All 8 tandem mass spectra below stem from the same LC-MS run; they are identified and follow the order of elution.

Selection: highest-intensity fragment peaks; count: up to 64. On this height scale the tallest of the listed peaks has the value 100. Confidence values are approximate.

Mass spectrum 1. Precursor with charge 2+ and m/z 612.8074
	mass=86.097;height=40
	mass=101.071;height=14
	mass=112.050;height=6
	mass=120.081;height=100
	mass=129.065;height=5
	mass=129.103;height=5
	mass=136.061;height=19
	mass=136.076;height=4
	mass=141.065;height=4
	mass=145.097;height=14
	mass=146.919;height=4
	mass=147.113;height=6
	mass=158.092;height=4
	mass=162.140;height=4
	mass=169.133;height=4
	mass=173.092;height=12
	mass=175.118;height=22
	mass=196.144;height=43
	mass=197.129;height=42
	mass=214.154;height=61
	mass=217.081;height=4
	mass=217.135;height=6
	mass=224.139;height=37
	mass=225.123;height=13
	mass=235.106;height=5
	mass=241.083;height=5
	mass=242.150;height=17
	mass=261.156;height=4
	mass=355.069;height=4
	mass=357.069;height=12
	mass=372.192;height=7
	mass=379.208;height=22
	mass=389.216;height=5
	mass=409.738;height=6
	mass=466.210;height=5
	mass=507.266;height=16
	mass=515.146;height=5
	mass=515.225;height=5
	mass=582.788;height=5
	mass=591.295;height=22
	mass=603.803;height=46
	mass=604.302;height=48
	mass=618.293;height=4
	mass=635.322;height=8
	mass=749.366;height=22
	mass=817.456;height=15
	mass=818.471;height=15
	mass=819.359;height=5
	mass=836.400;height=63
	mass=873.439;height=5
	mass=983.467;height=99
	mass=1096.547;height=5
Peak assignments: 120.081 (immonium F) | 983.467 (y8) | 836.400 (y7) | 214.154 (a2) | 604.302 (parent-H2O++ isotope) | 603.803 (parent-H2O++) | 86.097 (immonium L/I) | 224.139 (b2-H2O) | 379.208 (y3) | 749.366 (y6) | 175.118 (y1) | 242.150 (b2) | 507.266 (y4) | 101.071 (a1) | 225.123 (b2-NH3) | 635.322 (y5) | 372.192 (b3-NH3) | 1096.547 (y9) | 235.106 (internal-FS) | 389.216 (b3) | 618.293 (y5-NH3) | 158.092 (y1-NH3)
Peptide call: QLFSNQQGFR - 99%

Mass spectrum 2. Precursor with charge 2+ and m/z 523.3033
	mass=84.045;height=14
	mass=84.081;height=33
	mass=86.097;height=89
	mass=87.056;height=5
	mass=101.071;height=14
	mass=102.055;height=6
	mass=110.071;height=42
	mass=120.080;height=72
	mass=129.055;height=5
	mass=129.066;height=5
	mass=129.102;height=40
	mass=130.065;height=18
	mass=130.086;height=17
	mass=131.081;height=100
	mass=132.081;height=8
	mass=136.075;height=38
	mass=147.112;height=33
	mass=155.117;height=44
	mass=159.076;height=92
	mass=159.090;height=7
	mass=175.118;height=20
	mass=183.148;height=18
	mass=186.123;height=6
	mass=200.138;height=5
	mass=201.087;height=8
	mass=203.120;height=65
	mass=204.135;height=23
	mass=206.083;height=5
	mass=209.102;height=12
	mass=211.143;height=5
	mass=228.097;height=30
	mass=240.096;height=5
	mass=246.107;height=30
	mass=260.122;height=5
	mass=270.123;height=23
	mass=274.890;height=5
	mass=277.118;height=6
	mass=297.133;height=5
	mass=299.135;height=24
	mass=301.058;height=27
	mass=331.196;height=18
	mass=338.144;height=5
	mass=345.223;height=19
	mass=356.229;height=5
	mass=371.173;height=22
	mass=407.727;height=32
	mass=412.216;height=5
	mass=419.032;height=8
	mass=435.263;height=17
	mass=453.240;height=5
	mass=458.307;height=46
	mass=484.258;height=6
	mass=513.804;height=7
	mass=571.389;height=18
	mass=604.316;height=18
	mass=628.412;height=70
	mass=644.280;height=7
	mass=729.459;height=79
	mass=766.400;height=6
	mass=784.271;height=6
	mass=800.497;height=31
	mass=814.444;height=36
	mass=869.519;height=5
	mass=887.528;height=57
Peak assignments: 131.081 (a2) | 159.076 (b2) | 86.097 (immonium L/I) | 729.459 (y7) | 628.412 (y6) | 887.528 (y9) | 458.307 (y4) | 800.497 (y8) | 246.107 (b3) | 228.097 (b3-H2O) | 299.135 (b4-H2O) | 175.118 (y1) | 345.223 (y3) | 571.389 (y5) | 435.263 (y9-H2O++) | 260.122 (internal-SAT) | 869.519 (y9-H2O) | 356.229 (y7-H2O++)
Peptide call: SASATGILGLR - 99%

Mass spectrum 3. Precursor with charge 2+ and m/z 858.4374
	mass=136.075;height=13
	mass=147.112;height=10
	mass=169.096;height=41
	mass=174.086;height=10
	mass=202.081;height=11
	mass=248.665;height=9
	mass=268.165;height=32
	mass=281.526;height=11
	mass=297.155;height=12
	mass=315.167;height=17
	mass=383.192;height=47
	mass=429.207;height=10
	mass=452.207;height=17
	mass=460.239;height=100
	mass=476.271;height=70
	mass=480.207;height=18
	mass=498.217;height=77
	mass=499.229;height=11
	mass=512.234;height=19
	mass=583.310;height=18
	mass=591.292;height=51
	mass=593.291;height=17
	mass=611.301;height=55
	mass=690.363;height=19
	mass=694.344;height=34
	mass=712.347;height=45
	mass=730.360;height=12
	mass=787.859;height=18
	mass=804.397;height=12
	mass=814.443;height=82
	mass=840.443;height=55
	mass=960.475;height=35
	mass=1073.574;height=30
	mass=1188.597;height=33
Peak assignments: 460.239 (y4) | 591.292 (y5) | 960.475 (y9) | 1188.597 (y11) | 1073.574 (y10) | 315.167 (b3) | 804.397 (y7) | 297.155 (b3-H2O) | 202.081 (b2) | 147.112 (y1) | 429.207 (b4) | 174.086 (a2)
Peptide call: NSLNVDIGVNVMPSEK - 99%

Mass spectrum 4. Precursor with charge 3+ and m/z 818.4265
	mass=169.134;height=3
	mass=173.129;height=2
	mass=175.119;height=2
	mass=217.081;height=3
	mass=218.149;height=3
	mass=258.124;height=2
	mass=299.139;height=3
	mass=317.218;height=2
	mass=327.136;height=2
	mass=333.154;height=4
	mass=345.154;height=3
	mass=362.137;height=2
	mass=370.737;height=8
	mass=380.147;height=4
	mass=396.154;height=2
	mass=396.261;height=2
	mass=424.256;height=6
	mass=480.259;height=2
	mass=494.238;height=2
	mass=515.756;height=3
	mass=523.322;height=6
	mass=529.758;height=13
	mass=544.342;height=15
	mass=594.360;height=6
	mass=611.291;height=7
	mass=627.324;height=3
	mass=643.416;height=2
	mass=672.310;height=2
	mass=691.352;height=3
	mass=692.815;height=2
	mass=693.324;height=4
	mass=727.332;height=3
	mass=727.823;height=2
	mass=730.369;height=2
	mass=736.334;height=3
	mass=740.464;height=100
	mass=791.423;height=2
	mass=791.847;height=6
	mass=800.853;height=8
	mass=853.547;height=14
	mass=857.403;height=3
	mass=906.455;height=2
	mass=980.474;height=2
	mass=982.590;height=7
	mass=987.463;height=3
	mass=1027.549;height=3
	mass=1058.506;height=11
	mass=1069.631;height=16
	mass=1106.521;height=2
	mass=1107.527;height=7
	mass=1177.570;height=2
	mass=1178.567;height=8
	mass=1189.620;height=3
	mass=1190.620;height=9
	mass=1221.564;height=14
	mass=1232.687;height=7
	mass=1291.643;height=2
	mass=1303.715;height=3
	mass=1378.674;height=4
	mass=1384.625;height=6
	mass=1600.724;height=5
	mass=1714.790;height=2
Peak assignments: 740.464 (y8) | 1069.631 (y11) | 544.342 (y6) | 853.547 (y9) | 1221.564 (b10) | 529.758 (b9++) | 1058.506 (b9) | 370.737 (y8++) | 800.853 (b13++) | 611.291 (b10++) | 982.590 (y10) | 1232.687 (y12) | 523.322 (internal-PVGGLV) | 1384.625 (b11) | 424.256 (internal-PVGGL) | 791.847 (b13-H2O++) | 1600.724 (b13) | 380.147 (internal-YSE) | 217.081 (internal-SE) | 299.139 (internal-YY-CO) | 727.332 (b12-H2O++) | 987.463 (b8) | 627.324 (b5) | 736.334 (b12++) | 218.149 (y2) | 857.403 (b14++) | 317.218 (y3) | 643.416 (y7) | 480.259 (b4) | 692.815 (b11++) | 494.238 (b8++) | 727.823 (b12-NH3++) | 327.136 (internal-YY)
Peptide call: KDVHFTQMAYYSEIPVGGLVAK - 99%

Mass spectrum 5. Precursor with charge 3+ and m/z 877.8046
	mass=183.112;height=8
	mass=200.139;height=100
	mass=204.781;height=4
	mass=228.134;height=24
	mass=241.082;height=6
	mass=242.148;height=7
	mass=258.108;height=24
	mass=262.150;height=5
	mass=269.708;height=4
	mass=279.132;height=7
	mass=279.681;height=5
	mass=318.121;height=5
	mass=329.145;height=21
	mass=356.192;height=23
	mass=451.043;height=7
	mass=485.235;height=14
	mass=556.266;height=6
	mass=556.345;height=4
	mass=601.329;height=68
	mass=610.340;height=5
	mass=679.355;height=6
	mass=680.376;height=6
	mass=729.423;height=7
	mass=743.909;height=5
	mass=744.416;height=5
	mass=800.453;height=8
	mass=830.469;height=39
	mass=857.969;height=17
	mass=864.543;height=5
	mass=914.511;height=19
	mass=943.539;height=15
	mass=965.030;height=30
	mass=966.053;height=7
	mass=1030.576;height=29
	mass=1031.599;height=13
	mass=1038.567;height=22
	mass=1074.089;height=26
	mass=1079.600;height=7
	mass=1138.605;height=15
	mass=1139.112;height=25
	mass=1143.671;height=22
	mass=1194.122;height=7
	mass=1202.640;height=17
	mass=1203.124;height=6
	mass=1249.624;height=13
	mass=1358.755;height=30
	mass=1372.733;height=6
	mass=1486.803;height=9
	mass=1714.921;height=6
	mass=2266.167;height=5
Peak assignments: 200.139 (a2) | 601.329 (y5) | 830.469 (y7) | 965.030 (y17++) | 1358.755 (y12) | 1030.576 (y9) | 1074.089 (y19++) | 1139.112 (y20++ isotope) | 228.134 (b2) | 258.108 (internal-QE) | 356.192 (b3) | 1038.567 (y18++) | 1143.671 (y10) | 329.145 (internal-QEA) | 914.511 (y16++) | 857.969 (y15++) | 1202.640 (y21++) | 1138.605 (y20++) | 485.235 (b4) | 1486.803 (y13) | 800.453 (y14++) | 242.148 (internal-IQ) | 729.423 (y6) | 1194.122 (y21-NH3++) | 556.266 (b5) | 1714.921 (y15) | 744.416 (y13++ isotope) | 262.150 (y2) | 743.909 (y13++)
Peptide call: NIQEAFTLDLQSQLSITKPELSR - 99%

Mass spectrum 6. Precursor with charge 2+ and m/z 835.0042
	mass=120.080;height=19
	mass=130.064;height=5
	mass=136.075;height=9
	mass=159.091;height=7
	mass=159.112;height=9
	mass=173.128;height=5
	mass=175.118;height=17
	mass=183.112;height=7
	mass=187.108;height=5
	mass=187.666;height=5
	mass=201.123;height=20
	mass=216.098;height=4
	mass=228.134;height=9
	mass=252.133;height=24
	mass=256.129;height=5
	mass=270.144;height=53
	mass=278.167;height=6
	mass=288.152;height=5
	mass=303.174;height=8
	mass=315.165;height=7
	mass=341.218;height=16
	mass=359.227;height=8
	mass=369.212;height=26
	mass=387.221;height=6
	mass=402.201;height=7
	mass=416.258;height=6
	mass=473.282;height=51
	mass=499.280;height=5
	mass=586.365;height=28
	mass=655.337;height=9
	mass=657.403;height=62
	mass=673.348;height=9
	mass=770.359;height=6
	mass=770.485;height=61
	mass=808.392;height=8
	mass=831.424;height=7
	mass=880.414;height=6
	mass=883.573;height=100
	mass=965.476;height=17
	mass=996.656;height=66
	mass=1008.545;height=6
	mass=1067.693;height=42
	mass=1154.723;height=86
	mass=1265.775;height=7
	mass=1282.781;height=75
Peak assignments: 883.573 (y8) | 1154.723 (y11) | 1282.781 (y12) | 996.656 (y9) | 657.403 (y6) | 770.485 (y7) | 270.144 (b3-H2O) | 473.282 (y4) | 1067.693 (y10) | 586.365 (y5) | 369.212 (b4-H2O) | 201.123 (b2) | 175.118 (y1) | 655.337 (b7-H2O) | 228.134 (internal-VQ) | 159.112 (internal-SV-CO) | 673.348 (b7) | 359.227 (a4) | 303.174 (y2) | 315.165 (internal-SVQ) | 183.112 (b2-H2O) | 416.258 (y3) | 387.221 (b4) | 187.108 (internal-SV) | 173.128 (a2) | 288.152 (b3) | 216.098 (internal-QS)
Peptide call: LSSVQSAILLAIGLQR - 99%

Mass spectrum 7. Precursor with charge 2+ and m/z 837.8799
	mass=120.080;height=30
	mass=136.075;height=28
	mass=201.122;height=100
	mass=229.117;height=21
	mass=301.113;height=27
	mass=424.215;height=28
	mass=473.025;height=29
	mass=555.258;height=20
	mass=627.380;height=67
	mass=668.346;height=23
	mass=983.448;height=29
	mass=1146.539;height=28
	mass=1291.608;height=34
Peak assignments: 201.122 (a2) | 983.448 (y7) | 424.215 (y3) | 1146.539 (y8) | 136.075 (immonium Y) | 301.113 (internal-NDA) | 668.346 (y5) | 229.117 (b2) | 555.258 (y4)
Peptide call: DLNDAYEWLMNYK - 99%

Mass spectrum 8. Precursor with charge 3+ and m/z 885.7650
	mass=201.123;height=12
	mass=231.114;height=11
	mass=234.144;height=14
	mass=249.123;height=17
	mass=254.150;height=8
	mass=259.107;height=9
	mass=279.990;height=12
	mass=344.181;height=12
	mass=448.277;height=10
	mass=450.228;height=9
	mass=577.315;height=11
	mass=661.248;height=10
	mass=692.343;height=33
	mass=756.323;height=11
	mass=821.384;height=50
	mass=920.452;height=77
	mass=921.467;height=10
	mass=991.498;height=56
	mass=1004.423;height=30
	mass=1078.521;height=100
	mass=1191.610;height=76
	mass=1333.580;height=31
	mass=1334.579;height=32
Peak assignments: 1078.521 (y10) | 920.452 (y8) | 1191.610 (y11) | 991.498 (y9) | 821.384 (y7) | 692.343 (y6) | 1334.579 (b12-H2O isotope) | 1333.580 (b12-H2O) | 1004.423 (b9-H2O) | 249.123 (a2) | 234.144 (y2) | 201.123 (internal-SI) | 344.181 (internal-TLE) | 577.315 (y5) | 661.248 (b6-H2O) | 448.277 (y4) | 259.107 (b2-H2O)
Peptide call: EFEDGTLETLESIISAVEDETLSK - 90%

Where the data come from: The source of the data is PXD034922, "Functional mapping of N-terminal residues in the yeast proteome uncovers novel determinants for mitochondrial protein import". Sample origin: Saccharomyces cerevisiae. Sample details: strain: BY4741; material: cells; genotype: ARD1-protein A tagged; treatment: bait Ard1p (NatA); extract: IgG affinity purification of translating ribosomes (sel-TRAP). Proteolysis was carried out with trypsin. Mass spectrometer: Q Exactive. Fragmentation method: HCD.